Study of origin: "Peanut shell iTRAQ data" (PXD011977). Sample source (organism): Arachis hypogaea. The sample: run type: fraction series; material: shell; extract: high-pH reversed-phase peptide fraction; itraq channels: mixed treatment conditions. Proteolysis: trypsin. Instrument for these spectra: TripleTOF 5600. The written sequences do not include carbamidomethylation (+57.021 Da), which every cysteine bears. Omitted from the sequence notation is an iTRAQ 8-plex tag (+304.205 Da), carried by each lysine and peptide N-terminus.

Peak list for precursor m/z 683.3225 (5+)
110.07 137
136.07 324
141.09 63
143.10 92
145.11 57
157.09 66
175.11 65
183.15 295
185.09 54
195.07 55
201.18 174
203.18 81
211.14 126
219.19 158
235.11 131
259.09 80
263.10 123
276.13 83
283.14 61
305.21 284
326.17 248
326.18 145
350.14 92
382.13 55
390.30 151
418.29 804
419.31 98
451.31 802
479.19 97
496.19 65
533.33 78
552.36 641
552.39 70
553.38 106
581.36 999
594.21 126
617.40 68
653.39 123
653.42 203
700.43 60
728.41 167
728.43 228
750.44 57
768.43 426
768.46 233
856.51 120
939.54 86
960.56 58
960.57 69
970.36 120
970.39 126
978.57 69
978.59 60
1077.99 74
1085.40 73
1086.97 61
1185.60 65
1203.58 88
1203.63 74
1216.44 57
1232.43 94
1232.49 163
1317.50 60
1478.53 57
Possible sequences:
#1 LYFQTMDPDHEDNFDFDPLDTTK [strong]
Monoisotopic mass: 3411.6067 Da
Precursor mass error: -8.9 ppm
Bond coverage: 10 of 22
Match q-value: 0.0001
Protein: Catalase (Ahy_A08g037744, A0A445BRP0)
Position in protein: 269-291
Precursor neutral mass: 3411.576 Da
Order not shown by the fragments: Q4-D7, P8-D15, F16-D17, P18-L19
Ions assigned: b2 = 581.36, b1 = 418.29, y1 = 451.31, y2 = 552.36, y4 = 768.43, immonium Y = 136.07, tag ion = 305.21, internal-DPL = 326.17, b3 = 728.43, y3 = 653.42, a1 = 390.30, immonium H = 110.07, internal-PDHED = 594.21, internal-PDH = 350.14, b7 = 1203.58, b5-H2O = 939.54, internal-FQ = 276.13, b15-H2O^2 = 1077.99, y6-H2O = 960.57, y6 = 978.57, b7-H2O = 1185.60, b15^2 = 1086.97, a3 = 700.43, y4-H2O = 750.44, internal-DHE = 382.13